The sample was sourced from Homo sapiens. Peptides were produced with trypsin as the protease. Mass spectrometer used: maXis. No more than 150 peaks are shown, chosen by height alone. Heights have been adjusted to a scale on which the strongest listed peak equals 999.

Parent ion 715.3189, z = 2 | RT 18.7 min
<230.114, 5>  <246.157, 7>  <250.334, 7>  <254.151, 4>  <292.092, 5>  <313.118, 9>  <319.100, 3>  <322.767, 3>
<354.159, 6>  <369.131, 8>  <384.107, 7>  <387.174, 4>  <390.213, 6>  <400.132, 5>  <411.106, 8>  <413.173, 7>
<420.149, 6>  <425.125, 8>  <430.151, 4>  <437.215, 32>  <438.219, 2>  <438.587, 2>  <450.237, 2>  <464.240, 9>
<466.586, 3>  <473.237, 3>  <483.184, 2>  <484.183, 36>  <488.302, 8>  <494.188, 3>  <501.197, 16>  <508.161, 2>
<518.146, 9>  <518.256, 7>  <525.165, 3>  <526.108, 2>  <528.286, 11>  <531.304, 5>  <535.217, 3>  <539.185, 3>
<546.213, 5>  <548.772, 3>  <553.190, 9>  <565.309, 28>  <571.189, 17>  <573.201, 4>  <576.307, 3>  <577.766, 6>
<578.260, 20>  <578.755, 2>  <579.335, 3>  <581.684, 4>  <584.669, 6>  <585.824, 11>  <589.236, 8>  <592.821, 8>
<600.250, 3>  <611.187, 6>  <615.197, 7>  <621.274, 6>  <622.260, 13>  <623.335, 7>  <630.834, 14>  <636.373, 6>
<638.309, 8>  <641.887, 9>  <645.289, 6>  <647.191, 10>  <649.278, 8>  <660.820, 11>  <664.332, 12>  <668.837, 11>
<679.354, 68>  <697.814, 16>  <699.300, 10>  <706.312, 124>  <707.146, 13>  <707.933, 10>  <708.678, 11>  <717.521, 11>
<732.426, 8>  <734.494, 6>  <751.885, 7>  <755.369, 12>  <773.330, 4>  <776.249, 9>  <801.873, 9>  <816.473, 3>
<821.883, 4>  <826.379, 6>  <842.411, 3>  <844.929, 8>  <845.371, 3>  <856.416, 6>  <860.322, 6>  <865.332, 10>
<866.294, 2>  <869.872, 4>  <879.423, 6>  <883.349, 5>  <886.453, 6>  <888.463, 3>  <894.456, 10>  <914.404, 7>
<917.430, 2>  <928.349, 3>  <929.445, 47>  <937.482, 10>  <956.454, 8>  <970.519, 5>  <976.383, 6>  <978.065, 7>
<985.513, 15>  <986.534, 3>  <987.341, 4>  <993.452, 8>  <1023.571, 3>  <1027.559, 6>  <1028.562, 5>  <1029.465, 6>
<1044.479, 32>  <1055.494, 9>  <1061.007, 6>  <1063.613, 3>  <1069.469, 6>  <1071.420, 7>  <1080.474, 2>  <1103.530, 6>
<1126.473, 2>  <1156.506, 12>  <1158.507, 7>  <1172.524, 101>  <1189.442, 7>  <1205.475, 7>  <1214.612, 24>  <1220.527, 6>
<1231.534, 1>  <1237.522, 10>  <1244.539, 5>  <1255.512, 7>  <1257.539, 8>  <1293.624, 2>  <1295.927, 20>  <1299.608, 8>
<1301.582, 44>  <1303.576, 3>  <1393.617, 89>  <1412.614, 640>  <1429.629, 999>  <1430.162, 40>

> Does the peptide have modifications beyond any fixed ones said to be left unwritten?
Negative.

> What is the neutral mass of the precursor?
1428.623 Da, found by subtracting 1.00728 from the m/z and multiplying the difference by 2.

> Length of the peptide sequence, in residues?
The peptide has 12 residues.

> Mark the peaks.
mz,ion
437.22,y(3) +FDR
565.31,y(4) +K
679.35,y(6) +GG
842.41,y(7) +Y
929.45,y(8) +S
1044.48,y(9) +D
1172.52,y(10) +Q
1301.58,y(11) +E
501.20,b(4)
865.33,b(8)
1255.51,b(11) +KFD
577.77,y(10)-H2O 2+
578.26,y(10)-NH3 2+
483.18,b(4)-H2O
1237.52,b(11)-H2O
230.11,a(2)
706.31,p-H2O 2+
1429.63,p
390.21,int. GGKF
494.19,int. QDSY
438.22,y(3) isotope

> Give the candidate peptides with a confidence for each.
1. QEQDSYGGKFDR [0.99]